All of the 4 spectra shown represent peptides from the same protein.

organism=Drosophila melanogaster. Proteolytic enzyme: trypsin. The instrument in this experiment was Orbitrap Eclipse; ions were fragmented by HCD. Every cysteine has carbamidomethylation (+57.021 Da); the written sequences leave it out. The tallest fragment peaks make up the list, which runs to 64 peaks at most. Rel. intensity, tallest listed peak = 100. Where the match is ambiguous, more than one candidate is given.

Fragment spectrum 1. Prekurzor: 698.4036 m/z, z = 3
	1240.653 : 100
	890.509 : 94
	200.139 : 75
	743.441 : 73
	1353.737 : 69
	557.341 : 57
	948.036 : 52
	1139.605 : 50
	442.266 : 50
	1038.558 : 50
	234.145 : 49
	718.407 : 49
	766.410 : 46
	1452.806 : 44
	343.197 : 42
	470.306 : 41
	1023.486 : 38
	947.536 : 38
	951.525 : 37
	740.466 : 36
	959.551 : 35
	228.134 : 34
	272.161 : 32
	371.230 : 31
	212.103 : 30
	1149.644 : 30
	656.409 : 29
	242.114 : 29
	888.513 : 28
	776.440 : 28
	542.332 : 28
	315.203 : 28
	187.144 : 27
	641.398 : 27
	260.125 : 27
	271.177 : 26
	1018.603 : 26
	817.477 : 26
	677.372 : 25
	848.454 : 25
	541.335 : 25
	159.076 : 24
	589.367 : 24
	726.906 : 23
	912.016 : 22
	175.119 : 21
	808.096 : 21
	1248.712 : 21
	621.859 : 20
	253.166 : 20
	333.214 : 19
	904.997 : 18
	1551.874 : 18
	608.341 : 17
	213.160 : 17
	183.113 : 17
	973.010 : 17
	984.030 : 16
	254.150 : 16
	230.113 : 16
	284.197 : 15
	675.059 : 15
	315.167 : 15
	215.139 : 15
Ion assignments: 234.145 y2 +SK, 333.214 y3 +V, 608.341 y5 +FQ, 766.410 y7 +SA, 951.525 y9 +GK, 1038.558 y10 +S, 1139.605 y11 +T, 1240.653 y12 +T, 1353.737 y13 +I, 677.372 y13²⁺, 1452.806 y14 +V, 726.906 y14²⁺, 1551.874 y15 +V, 776.440 y15²⁺, 912.016 y18²⁺ +SAI, 947.536 y19²⁺ +A, 200.139 b2 +AK, 271.177 b3 +A, 542.332 b6 +SAI, 641.398 b7 +V, 740.466 b8 +V, 743.441 b16²⁺, 315.203 y3-H2O, 183.113 b2-NH3, 253.166 b3-H2O, 254.150 b3-NH3, 187.144 int. IT-CO, 212.103 int. ASA-H2O, 213.160 int. IV, 215.139 int. IT, 228.134 int. QV, 230.113 int. ASA, 272.161 int. SAI, 284.197 int. AIV, 315.167 int. QVS, 343.197 int. ASAI, 371.230 int. SAIV, 948.036 y19²⁺ iso1
ID: AKASAIVVITTSGKSAFQVSK (confident)
Probably co-isolated: TGTITTFKDAHNMKVMKFSVSPVVR, 4+, precursor 699.37. Ions: 159.076 b2, 175.119 y1, 260.125 b3, 470.306 y4, 557.341 y5, 656.409 y6, 890.509 y8, 1018.603 y9, 1149.644 y10, 1248.712 y11

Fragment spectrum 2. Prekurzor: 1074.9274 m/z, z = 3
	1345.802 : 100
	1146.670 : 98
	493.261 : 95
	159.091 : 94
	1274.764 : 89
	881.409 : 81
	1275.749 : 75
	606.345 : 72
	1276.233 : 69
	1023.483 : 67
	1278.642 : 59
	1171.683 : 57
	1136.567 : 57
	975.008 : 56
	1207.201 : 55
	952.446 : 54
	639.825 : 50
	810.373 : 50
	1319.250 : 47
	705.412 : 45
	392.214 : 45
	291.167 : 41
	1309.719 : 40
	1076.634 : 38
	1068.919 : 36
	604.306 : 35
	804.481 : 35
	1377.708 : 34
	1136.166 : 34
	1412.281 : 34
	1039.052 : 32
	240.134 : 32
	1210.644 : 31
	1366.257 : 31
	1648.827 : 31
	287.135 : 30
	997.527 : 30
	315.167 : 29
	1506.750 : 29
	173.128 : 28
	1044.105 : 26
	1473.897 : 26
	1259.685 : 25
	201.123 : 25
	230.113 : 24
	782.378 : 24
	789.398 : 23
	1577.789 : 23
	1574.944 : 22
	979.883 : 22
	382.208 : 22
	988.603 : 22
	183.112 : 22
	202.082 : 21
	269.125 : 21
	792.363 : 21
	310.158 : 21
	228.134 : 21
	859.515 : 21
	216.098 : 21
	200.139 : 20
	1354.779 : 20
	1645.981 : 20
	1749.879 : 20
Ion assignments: 291.167 y3 +SGK, 392.214 y4 +T, 493.261 y5 +T, 606.345 y6 +I, 705.412 y7 +V, 804.481 y8 +V, 988.603 y10 +AI, 1146.670 y12 +AS, 1274.764 y13 +K, 1345.802 y14 +A, 1473.897 y15 +K, 1574.944 y16 +T, 1645.981 y17 +A, 1044.105 y22²⁺, 1136.166 y24²⁺ +AI, 1171.683 y25²⁺ +A, 1207.201 y26²⁺ +A, 1319.250 y28²⁺ +SH, 1354.779 y29²⁺ +A, 1412.281 y30²⁺ +D, 287.135 b4, 810.373 b9, 881.409 b10 +A, 952.446 b11 +A, 1023.483 b12 +A, 1136.567 b13 +I, 604.306 b14²⁺ +A, 1278.642 b15 +A, 639.825 b15²⁺, 1377.708 b16 +V, 1506.750 b17 +E, 1577.789 b18 +A, 789.398 b18²⁺, 1648.827 b19 +A, 1749.879 b20 +T, 975.008 b22²⁺ +KA, 1039.052 b23²⁺ +K, 1259.685 b28²⁺, 269.125 b4-H2O, 382.208 b5-H2O, 792.363 b9-H2O, 782.378 a9, 1068.919 precursor-H2O³⁺, 200.139 int. KA, 230.113 int. AGT
ID: GAGTIDASHAAAIAAVEAATKAKASAIVVITTSGK (confident)

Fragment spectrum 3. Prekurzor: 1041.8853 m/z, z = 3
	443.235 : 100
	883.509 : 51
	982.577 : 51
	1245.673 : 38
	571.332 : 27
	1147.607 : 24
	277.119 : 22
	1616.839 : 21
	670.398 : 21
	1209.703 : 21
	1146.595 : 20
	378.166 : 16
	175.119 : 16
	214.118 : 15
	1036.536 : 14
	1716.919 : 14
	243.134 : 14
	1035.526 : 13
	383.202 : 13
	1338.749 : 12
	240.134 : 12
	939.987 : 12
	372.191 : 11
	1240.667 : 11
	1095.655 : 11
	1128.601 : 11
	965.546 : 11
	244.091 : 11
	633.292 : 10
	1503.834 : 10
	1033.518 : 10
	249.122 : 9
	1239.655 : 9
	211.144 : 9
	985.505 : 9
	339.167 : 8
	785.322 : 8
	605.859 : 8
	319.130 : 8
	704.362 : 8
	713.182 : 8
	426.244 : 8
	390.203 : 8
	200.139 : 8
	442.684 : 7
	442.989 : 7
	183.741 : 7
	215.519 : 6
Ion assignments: 175.119 y1 +R, 443.235 y4 +PGN, 571.332 y5 +K, 670.398 y6 +V, 883.509 y8 +NV, 982.577 y9 +V, 1095.655 y10 +I, 1209.703 y11 +N, 1338.749 y12 +E, 1616.839 y14 +DY, 939.987 y16²⁺ +YV, 277.119 b2 +EF, 390.203 b3 +L, 704.362 b6 +EKG, 1033.518 b9 +SLE, 1146.595 b10 +I, 1245.673 b11 +V, 965.546 y9-NH3, 372.191 b3-H2O, 1128.601 b10-H2O, 249.122 a2, 214.118 int. VN, 243.134 int. LE, 244.091 int. EN, 378.166 int. YVD, 1147.607 b10 iso1
ID: EFLEKGSLEIVYVDYENIVNVVKPGNR (confident)

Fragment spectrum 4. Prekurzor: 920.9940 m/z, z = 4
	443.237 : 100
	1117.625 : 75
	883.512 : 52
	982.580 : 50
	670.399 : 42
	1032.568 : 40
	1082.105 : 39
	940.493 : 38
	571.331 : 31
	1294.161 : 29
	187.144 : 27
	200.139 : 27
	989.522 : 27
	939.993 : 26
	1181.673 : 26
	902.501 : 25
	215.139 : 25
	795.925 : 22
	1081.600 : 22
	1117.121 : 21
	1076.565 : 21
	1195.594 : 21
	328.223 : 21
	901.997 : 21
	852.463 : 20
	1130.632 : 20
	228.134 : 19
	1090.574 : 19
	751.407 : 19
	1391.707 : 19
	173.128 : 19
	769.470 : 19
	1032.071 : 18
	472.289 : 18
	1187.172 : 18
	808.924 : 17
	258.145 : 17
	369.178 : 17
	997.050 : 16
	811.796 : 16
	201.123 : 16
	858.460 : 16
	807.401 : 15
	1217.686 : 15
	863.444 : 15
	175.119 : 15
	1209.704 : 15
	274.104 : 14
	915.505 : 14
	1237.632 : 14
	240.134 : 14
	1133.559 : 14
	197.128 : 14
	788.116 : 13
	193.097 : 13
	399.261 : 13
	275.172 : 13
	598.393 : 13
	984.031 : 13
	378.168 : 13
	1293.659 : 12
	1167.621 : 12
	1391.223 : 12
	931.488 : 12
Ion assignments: 175.119 y1 +R, 443.237 y4 +PGN, 571.331 y5 +K, 670.399 y6 +V, 769.470 y7 +V, 883.512 y8 +N, 982.580 y9 +V, 1209.704 y11 +NI, 751.407 y13²⁺ +YE, 808.924 y14²⁺ +D, 858.460 y15²⁺ +V, 939.993 y16²⁺ +Y, 989.522 y17²⁺ +V, 215.139 b2 +LT, 1076.565 b9, 795.925 b14²⁺, 852.463 b15²⁺ +I, 901.997 b16²⁺ +V, 1090.574 b19²⁺ +YVD, 1293.659 b22²⁺ +YEN, 931.488 y16-NH3²⁺, 197.128 b2-H2O, 1391.223 b24-NH3²⁺, 187.144 a2, 173.128 int. SL-CO, 200.139 int. NI-CO, 201.123 int. SL, 228.134 int. NI, 240.134 int. KE-H2O, 258.145 int. KE, 378.168 int. YVD, 902.501 b16²⁺ iso1, 940.493 y16²⁺ iso1, 1294.161 b22²⁺ iso1
ID: LTTNKEFLEKGSLEIVYVDYENIVNVVKPGNR (confident)

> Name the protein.
Pyruvate kinase (Pyk, O62619).

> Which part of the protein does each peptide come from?
LTTNKEFLEKGSLEIVYVDYENIVNVVKPGNR (145-176), EFLEKGSLEIVYVDYENIVNVVKPGNR (150-176), GAGTIDASHAAAIAAVEAATKAKASAIVVITTSGK (404-438), AKASAIVVITTSGKSAFQVSK (425-445).

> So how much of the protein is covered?
Coverage 14% (74/533 residues).